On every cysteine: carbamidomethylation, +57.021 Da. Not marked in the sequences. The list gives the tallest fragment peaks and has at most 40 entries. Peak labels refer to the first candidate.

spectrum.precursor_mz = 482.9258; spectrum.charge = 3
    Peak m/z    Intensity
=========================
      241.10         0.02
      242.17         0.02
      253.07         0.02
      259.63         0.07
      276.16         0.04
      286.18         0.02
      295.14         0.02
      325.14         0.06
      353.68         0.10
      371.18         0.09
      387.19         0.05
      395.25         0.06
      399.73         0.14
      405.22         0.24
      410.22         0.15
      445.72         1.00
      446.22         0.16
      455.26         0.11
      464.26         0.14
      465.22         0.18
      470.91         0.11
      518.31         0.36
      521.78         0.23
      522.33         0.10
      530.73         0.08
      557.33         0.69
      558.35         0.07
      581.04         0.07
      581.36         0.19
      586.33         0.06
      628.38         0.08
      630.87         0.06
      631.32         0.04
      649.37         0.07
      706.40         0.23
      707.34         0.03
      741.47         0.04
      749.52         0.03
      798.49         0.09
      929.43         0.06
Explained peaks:
  259.63 y4++
  276.16 y2+
  286.18 b3+
  325.14 y5++
  353.68 y6++
  371.18 b8++
  399.73 b9++
  405.22 y3+
  410.22 y7++
  445.72 y8++
  465.22 b10++
  518.31 y4+
  521.78 b11++ or y10-H2O++
  530.73 y10++
  557.33 b6+
  558.35 b6+ 13C
  581.36 y11++
  586.33 b12++
  628.38 b7+
  630.87 y12++
  631.32 y5-H2O+
  649.37 y5+
  706.40 y6+
  707.34 y6+ 13C
  741.47 b8+
  798.49 b9+
  929.43 b10+
Peptide: ADVTGIALGMIETR - firm, 99%
Modified residues: none; Formula: C61H107N17O21S; Theoretical neutral mass: 1445.7548 Da; Error: +0.5 ppm; Intensity explained: 83%; Bonds covered: 10 of 13; Stretches of unproven order: A1-D2, G5-I6, T13-R14

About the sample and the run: Digested with trypsin. Recorded on LTQ Orbitrap Elite. Expect fragment mass errors of up to 0.5 m/z.